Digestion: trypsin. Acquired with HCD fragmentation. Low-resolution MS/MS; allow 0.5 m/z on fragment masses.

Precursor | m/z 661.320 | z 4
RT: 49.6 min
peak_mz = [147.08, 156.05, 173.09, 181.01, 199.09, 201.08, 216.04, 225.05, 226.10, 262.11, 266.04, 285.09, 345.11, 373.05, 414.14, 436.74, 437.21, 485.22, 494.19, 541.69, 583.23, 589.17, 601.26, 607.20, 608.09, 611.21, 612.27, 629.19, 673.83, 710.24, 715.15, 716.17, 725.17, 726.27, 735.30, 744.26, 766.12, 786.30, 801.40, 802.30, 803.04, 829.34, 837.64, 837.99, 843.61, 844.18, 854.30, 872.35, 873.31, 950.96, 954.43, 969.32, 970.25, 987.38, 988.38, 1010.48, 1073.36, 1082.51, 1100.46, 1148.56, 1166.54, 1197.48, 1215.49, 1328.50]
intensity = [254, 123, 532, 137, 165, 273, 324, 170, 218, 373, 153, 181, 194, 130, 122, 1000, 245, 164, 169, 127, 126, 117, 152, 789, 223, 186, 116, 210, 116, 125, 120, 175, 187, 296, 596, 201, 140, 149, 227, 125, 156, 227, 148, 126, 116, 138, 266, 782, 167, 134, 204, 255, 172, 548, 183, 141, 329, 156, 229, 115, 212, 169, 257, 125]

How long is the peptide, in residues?
22 residues long.

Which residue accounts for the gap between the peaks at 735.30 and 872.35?
Between the peaks lies a gap of 137.05, matching histidine (H), for which the residue mass is 137.06.

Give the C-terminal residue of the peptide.
The residue is lysine (K).

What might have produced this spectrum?
LSQEFHSLEDKLDLDHKSEEDK (prob. 0.99)

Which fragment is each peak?
147.08	y1
173.09	a2
201.08	b2
262.11	y2
436.74	y7 2+
494.19	y8 2+
589.17	y5-H2O
607.20	y5
608.09	y5 13C
735.30	y6
786.30	y13 2+
829.34	b7
854.30	y7-H2O
872.35	y7
873.31	y7 13C
950.96	y16 2+
954.43	b16 2+
987.38	y8
988.38	y8 13C
1082.51	y9-H2O
1100.46	y9
1197.48	y10-H2O
1215.49	y10
1328.50	y11

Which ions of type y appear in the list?
y1, y2, y5, y6, y7, y8, y9, y10, y11, y13 and y16.

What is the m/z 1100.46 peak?
The peak at m/z 1100.46 is the ion y9, which here means the last 9 residues (LDHKSEEDK), charge 1+.